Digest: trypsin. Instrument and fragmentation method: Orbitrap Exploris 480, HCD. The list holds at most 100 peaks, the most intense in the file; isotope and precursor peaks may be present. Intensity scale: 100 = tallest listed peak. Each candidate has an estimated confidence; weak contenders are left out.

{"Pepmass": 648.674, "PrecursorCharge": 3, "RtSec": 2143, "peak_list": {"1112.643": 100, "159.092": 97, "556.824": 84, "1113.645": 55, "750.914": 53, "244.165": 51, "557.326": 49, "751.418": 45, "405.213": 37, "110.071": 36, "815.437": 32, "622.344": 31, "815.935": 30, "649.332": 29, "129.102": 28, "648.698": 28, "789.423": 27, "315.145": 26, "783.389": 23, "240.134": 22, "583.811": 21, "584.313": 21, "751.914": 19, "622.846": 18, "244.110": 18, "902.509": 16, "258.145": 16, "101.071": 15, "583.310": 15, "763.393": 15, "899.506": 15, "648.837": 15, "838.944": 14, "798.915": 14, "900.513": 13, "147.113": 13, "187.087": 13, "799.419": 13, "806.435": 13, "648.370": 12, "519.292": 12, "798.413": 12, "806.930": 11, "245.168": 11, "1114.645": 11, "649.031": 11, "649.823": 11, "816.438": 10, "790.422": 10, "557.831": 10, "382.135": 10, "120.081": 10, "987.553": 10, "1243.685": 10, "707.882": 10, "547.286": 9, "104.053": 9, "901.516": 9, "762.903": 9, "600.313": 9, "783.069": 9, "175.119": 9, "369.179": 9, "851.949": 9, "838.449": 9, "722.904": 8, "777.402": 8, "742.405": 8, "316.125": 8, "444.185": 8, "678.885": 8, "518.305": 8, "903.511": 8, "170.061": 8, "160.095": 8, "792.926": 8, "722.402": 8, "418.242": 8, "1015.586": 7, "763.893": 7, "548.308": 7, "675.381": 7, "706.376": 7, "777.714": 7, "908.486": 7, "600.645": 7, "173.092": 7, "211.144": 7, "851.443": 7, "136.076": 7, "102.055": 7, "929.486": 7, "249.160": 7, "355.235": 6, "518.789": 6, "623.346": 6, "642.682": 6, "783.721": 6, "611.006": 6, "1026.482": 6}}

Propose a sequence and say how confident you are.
{"AGWEGSLMPLINKETAAR": 0.99}

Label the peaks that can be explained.
a2 101.07; imm. E 102.06; imm. M 104.05; imm. W 159.09; imm. W isotope 160.10; int TA 173.09; y1 175.12; int PL 211.14; int KE-H2O 240.13; int GW 244.11; int KE 258.15; b3 315.15; y4 418.24; b4 444.19; y5 547.29; y10-NH3++ 548.31; y10++ 556.82; y10++ isotope 557.33; y10++ 2nd isotope 557.83; y11++ 622.34; y11++ isotope 622.85; y11++ 2nd isotope 623.35; y6 675.38; y12++ 678.89; y13++ 722.40; y13++ isotope 722.90; y14-NH3++ 742.41; y14++ 750.91; y14++ isotope 751.42; y14++ 2nd isotope 751.91; y7 789.42; y7 isotope 790.42; y15-H2O++ 806.44; y15-H2O++ isotope 806.93; y15++ 815.44; y15++ isotope 815.94; y15++ 2nd isotope 816.44; y8 902.51; y8 isotope 903.51; y16++ 908.49; y9 1015.59; y10 1112.64; y10 isotope 1113.65; y10 2nd isotope 1114.65; y11 1243.69

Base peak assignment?
m/z 1112.643 = y10; the last 10 residues (PLINKETAAR), charge 1+.

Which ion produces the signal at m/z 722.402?
At m/z 722.402: y13++, corresponding to the last 13 residues (SLMPLINKETAAR), charge 2+.

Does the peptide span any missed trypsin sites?
1 missed, following K13.